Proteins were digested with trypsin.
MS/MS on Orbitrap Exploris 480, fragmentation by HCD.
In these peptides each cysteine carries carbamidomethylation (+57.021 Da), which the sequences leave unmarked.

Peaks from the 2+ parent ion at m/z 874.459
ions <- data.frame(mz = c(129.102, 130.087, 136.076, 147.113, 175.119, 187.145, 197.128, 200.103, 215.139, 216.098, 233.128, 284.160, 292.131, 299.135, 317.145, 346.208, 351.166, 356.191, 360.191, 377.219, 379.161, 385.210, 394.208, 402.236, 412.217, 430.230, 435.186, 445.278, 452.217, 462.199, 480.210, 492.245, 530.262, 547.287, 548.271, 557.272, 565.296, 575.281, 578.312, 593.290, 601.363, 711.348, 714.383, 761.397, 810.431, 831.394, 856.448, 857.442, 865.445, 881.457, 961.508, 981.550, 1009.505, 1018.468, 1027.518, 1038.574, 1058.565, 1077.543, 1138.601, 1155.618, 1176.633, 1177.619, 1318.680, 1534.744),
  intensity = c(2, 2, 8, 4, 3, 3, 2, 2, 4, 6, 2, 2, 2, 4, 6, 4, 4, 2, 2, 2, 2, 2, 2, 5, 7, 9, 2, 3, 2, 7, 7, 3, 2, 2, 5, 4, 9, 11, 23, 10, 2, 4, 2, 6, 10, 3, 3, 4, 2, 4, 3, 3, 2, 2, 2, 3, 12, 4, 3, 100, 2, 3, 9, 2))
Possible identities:
* LTSGAYPPSICGVVAQK (0.99)
Modifications: only the fixed ones
Calculated monoisotopic mass: 1746.8975 Da
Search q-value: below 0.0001
Measured neutral mass: 1746.903 Da
Residues whose order the peaks leave open: L1-T2, S3-A5, S9-I10, G12-V13, A15-Q16
Peak annotations: 147.113: y1, 346.208: y3, 445.278: y4, 601.363: y6, 761.397: y7, 961.508: y9, 1058.565: y10, 1155.618: y11, 578.312: y11²⁺, 1318.680: y12, 215.139: b2, 430.230: b5, 593.290: b6, 129.102: y1-H2O, 130.087: y1-NH3, 1138.601: y11-NH3, 197.128: b2-H2O, 284.160: b3-H2O, 412.217: b5-H2O, 575.281: b6-H2O, 187.145: a2, 402.236: a5, 565.296: a6, 865.445: prec-H2O²⁺, 200.103: internal AQ, 216.098: internal SGA, 292.131: internal GAY, 317.145: internal TSGA, 379.161: internal SGAY, 136.076: imm(Y)